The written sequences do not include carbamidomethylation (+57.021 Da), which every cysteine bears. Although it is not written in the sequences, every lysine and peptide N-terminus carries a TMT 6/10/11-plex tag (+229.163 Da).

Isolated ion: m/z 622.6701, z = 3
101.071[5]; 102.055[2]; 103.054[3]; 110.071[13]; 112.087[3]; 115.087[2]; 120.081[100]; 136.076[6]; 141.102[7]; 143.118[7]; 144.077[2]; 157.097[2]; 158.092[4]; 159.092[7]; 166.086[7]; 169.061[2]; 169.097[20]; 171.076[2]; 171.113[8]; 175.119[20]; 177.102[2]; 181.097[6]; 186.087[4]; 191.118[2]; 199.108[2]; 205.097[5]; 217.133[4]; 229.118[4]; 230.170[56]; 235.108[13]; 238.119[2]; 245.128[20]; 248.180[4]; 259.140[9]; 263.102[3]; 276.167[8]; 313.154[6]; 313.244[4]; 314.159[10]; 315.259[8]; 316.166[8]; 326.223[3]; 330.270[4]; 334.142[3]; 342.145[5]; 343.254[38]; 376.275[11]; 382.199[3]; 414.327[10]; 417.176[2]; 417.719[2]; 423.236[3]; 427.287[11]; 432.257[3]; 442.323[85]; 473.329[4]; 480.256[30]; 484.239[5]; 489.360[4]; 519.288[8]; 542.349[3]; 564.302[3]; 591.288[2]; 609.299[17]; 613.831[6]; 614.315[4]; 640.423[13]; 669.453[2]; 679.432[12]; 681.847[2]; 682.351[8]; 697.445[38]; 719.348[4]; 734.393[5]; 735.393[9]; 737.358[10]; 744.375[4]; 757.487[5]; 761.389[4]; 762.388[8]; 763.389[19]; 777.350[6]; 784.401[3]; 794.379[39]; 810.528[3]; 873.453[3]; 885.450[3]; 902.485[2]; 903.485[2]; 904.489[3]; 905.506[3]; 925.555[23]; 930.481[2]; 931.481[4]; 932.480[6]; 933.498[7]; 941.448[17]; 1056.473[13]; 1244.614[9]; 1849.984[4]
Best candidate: LVPTGLDFGQEGFTR (confidence 99%)
Molecular formula: C82[13C]4H133N20[15N]O25; Explained intensity: 67%; Cleavages seen: 13 of 14; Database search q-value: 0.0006; Organism: Homo sapiens; Observed mass: 1864.988 Da
Fragment ions:
  101.071 immonium Q
  102.055 immonium E
  112.087 immonium R-NH3
  120.081 immonium F
  143.118 int(GL-CO)
  158.092 y1-NH3
  171.113 int(GL)
  175.119 y1
  177.102 int(FG-CO)
  181.097 int(PT-H2O)
  186.087 int(GQ)
  199.108 int(PT)
  205.097 int(FG)
  229.118 int(LD)
  230.170 whole tag
  235.108 int(DF-CO)
  259.140 y2-NH3
  263.102 int(DF)
  276.167 y2
  315.259 a1
  334.142 int(EGF)
  343.254 b1
  414.327 a2
  423.236 y3
  442.323 b2
  480.256 y4
  484.239 int(PTGLD)
  591.288 y5-H2O
  609.299 y5
  640.423 b4
  669.453 a5
  679.432 b5-H2O
  697.445 b5
  719.348 y6-H2O
  737.358 y6
  777.350 y7-NH3
  794.379 y7
  810.528 b6
  925.555 b7
  933.498 prec++
  941.448 y8
  1056.473 y9

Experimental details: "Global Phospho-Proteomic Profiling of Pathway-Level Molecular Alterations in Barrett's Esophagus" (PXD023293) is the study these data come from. This one is from Homo sapiens. Experimental condition: material: esophageal biopsy; multiplexed: Barrett's esophagus, paired adjacent normal and non-Barrett's control biopsies. Peptides were generated by digestion with trypsin. For these measurements the instrument was Q Exactive HF-X. Charge deconvolution was applied to those fragments whose charge was readable.